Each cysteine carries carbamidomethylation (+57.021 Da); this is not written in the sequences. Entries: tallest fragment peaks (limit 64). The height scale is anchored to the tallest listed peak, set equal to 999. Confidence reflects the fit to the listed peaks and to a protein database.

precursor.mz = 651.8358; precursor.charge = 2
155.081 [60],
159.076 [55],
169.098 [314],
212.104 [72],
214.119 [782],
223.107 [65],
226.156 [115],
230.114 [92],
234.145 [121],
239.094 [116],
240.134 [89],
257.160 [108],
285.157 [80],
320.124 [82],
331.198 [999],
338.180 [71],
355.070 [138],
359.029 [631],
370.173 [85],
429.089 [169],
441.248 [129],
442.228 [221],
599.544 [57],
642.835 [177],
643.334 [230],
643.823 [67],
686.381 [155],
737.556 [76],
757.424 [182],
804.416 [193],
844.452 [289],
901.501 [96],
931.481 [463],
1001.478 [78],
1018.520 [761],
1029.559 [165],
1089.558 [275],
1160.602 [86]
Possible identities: {"AAAASSSANIQPSK": "firm, 99%"}
Modified residues: none | Monoisotopic mass: 1301.6575 Da | Precursor error: -0.4 ppm | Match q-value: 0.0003 | Protein match: Deacetylvindoline O-acetyltransferase-like (LOC104210651, A0A1U7UUL9) | Order taken from the database: N9-Q11, S13-K14
Peak annotations: [(159.076, "internal AS"), (212.104, "internal AAS-H2O"), (214.119, "b3"), (230.114, "internal AAS"), (234.145, "y2"), (257.160, "a4"), (285.157, "b4"), (331.198, "y3"), (441.248, "y4-H2O"), (442.228, "y4-NH3"), (642.835, "precursor-H2O²⁺"), (643.334, "precursor-NH3²⁺"), (686.381, "y6"), (757.424, "y7"), (844.452, "y8"), (931.481, "y9"), (1001.478, "y10-NH3"), (1018.520, "y10"), (1089.558, "y11"), (1160.602, "y12")]

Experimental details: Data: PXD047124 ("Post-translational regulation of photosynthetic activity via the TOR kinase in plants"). The origin of the sample is Nicotiana benthamiana. Experimental condition: material: leaf; treatment: vehicle (DMSO). Digestion was done with trypsin. Data were collected with HCD fragmentation on Q Exactive.